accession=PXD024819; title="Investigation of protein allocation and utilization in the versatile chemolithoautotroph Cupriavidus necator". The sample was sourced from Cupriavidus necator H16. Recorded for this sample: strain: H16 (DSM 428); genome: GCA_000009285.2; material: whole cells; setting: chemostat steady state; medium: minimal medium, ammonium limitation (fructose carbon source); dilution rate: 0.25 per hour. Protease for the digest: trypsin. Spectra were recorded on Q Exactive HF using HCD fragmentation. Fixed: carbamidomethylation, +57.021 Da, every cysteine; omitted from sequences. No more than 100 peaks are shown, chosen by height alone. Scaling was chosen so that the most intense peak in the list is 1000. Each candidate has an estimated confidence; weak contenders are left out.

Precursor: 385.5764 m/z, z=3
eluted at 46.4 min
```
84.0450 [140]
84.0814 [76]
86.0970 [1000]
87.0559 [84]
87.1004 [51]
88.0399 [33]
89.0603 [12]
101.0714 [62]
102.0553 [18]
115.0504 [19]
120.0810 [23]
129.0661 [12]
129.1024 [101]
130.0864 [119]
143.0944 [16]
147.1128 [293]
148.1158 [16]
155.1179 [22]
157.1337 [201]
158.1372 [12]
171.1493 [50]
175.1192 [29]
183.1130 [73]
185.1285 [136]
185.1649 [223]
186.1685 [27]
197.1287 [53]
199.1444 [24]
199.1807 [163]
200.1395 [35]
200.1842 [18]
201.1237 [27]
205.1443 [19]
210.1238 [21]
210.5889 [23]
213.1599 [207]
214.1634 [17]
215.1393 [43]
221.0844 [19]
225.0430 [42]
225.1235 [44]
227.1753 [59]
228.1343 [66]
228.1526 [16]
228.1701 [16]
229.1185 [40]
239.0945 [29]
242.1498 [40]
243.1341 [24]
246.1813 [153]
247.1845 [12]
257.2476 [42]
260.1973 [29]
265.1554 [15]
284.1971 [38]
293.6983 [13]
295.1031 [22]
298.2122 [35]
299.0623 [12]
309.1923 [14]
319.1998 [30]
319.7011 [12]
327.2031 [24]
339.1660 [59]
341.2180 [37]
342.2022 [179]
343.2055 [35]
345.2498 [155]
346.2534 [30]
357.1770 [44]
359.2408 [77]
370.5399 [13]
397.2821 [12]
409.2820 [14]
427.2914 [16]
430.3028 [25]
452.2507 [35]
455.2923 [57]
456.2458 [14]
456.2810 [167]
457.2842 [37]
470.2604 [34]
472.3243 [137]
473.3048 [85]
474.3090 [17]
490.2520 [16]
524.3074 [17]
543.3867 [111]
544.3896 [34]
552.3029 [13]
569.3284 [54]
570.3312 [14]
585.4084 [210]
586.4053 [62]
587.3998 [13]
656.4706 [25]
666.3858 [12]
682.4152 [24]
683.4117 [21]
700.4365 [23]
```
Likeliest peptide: LVELNLQVVK (very strong, 99%)
Mods: none
Chemical formula: C53H95N13O15
Theoretical neutral mass: 1153.7071 Da
Neutral mass: 1153.707 Da
Identified fragments:
  84.0450 imm. E-H2O
  84.0814 imm. K-NH3
  86.0970 imm. L/I
  87.0559 imm. N
  87.1004 imm. L/I iso1
  101.0714 imm. Q
  102.0553 imm. E
  129.1024 y1-H2O
  130.0864 y1-NH3
  147.1128 y1
  148.1158 y1 iso1
  171.1493 int. VV-CO
  185.1649 a2
  186.1685 a2 iso1
  199.1444 int. VV
  200.1395 int. LN-CO
  201.1237 int. VE-CO
  213.1599 b2
  214.1634 b2 iso1
  215.1393 int. EL-CO
  225.1235 int. EL-H2O
  228.1343 int. LN
  228.1701 y2-H2O
  229.1185 int. VE
  242.1498 int. LQ
  243.1341 int. EL
  246.1813 y2
  247.1845 y2 iso1
  293.6983 y5++
  327.2031 int. QVV
  339.1660 int. ELN-H2O
  341.2180 int. LNL
  342.2022 b3
  343.2055 b3 iso1
  345.2498 y3
  346.2534 y3 iso1
  357.1770 int. ELN
  456.2458 int. VELN
  456.2810 y4-NH3
  457.2842 y4-NH3 iso1
  470.2604 int. ELNL
  473.3048 y4
  474.3090 y4 iso1
  552.3029 b5-NH3
  569.3284 b5
  570.3312 b5 iso1
  682.4152 b6
  700.4365 y6
Further peaks fit a co-eluting peptide: ALLLALR/2 at m/z 385.27, with y1 175.1192, b2 185.1285, b3 298.2122, y3 359.2408, y4 472.3243, y5 585.4084